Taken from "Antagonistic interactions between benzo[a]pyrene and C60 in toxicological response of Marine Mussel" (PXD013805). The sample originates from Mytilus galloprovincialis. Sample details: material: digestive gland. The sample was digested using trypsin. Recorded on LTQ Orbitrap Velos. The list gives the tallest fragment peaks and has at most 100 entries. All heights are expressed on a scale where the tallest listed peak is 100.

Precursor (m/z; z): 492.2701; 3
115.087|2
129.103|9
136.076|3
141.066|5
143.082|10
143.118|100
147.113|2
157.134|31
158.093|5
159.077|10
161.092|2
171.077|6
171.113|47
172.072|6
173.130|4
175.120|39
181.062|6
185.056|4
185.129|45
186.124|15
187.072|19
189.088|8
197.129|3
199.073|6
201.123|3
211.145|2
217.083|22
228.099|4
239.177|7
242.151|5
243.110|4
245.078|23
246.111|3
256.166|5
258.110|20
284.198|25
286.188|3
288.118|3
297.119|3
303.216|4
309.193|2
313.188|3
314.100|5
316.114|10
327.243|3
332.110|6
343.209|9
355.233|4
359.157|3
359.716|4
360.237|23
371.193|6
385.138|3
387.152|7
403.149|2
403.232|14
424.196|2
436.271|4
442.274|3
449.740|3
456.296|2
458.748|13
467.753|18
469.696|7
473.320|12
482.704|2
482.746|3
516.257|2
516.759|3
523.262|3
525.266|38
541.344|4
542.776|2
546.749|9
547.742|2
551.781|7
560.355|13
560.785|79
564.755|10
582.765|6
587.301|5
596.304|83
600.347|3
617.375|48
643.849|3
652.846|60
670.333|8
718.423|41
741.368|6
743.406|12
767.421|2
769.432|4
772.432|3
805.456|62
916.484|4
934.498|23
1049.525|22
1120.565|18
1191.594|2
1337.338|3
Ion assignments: 143.12 (a2+), 596.30 (y12++), 560.79 (y11++), 805.46 (y8+), 652.85 (y13++), 617.38 (y6+), 171.11 (b2+), 185.13 (internal LA), 718.42 (y7+), 175.12 (y1+), 525.27 (y10++), 157.13 (internal LA-CO), 284.20 (b3+), 360.24 (y3+), 934.50 (y9+), 245.08 (internal DE), 1049.53 (y10+), 217.08 (internal ES), 258.11 (internal AAD), 187.07 (internal AD), 1120.57 (y11+), 467.75 (y9++), 186.12 (internal GK), 403.23 (y8++), 458.75 (y9-H2O++), 560.36 (y5+), 473.32 (y4+), 159.08 (internal TG), 316.11 (internal ADE), 143.08 (internal AA), 343.21 (y3-NH3+), 189.09 (internal ST), 387.15 (internal AADE), 551.78 (y11-H2O++), 371.19 (internal LAAD), 332.11 (internal DES), 199.07 (internal ES-H2O), 171.08 (internal ST-H2O), 314.10 (internal DES-H2O), 141.07 (internal TG-H2O), 256.17 (internal LAA), 587.30 (y12-H2O++), 158.09 (y1-NH3+), 359.72 (y7++), 228.10 (internal STG-H2O), 355.23 (b4+), 916.48 (y9-H2O+), 303.22 (y2+), 173.13 (internal SI-CO), 246.11 (internal STG), 286.19 (y2-NH3+), 327.24 (a4+), 600.35 (y6-NH3+), 201.12 (internal SI), 516.76 (y10-H2O++ iso1), 115.09 (internal AA-CO), 403.15 (internal ADES), 516.26 (y10-H2O++), 161.09 (internal ST-CO), 456.30 (y4-NH3+), 1191.59 (y12+), 309.19 (y6++)
Putative peptide: GILAADESTGSIGKR
Confidence: 0.99
PTMs: none
Chemical formula: C61H107N19O23
Calculated mass: 1473.7787 Da
Error: +6.6 ppm
Matched intensity: 87%
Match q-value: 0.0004
Measured neutral mass: 1473.788 Da